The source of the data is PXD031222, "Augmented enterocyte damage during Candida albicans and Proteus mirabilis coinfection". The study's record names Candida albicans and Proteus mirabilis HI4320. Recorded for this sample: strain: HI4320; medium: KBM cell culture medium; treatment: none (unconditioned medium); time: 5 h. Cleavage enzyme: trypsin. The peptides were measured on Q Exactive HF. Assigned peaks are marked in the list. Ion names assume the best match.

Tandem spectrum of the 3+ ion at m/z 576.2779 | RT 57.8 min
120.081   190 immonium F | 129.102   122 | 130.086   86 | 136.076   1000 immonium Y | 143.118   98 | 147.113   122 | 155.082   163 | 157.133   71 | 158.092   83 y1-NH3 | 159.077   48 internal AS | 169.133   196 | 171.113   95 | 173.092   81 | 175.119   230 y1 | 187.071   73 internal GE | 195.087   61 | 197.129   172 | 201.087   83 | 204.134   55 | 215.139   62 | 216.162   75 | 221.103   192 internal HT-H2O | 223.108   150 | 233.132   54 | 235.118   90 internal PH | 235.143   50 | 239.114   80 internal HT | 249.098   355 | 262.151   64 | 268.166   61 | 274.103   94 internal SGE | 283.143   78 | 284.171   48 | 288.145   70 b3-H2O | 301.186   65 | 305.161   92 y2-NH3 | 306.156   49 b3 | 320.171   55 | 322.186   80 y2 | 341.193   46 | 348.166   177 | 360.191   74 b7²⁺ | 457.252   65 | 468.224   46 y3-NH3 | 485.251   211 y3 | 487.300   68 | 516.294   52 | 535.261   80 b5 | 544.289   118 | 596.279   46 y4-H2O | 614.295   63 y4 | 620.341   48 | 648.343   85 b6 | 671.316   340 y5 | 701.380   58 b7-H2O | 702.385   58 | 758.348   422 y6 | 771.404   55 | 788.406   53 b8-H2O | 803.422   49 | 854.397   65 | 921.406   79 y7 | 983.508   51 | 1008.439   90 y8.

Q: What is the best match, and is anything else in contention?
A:
* APHTQLASYSGEYFR 0.99

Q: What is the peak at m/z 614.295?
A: m/z 614.295 is assigned as y4, that is, the last 4 residues (EYFR), charge 1+.

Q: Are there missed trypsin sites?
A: No, none.